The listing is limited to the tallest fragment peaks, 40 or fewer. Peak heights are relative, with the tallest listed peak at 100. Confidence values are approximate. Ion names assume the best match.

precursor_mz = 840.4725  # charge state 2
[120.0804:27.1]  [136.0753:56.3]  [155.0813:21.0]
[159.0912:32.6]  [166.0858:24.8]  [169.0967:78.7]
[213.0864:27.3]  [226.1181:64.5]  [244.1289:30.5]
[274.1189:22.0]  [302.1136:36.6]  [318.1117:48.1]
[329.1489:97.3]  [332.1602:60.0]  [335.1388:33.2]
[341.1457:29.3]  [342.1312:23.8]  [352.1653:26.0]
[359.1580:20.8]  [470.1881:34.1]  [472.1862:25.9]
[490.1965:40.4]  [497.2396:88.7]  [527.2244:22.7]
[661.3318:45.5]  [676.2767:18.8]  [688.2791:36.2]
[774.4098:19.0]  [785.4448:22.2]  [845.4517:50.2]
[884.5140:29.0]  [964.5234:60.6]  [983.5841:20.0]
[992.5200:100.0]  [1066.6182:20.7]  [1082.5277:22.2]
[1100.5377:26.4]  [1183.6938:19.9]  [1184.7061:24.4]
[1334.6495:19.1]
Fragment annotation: imm F = 120.0804, imm Y = 136.0753, y1 = 166.0858, y2 = 329.1489, internal PAY = 332.1602, y4 = 497.2396, b8 = 785.4448, b9 = 884.5140, b10 = 983.5841, b11-H2O = 1066.6182, b12 = 1183.6938, b12 iso1 = 1184.7061
Sequence: LGKTVTNAVVTVPAYF
Confidence: 90%
Runners-up: n/a
Modified residues: none | Formula: C79H126N18O22 | Theoretical neutral mass: 1678.9294 Da | Explained intensity: 33% | Backbone bonds with an ion: 6 of 15 | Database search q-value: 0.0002 | Taxon: Homo sapiens

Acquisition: organism=Homo sapiens. Peptides were generated by digestion with chymotrypsin. Mass spectrometer: Orbitrap Eclipse. Fragmentation method: HCD.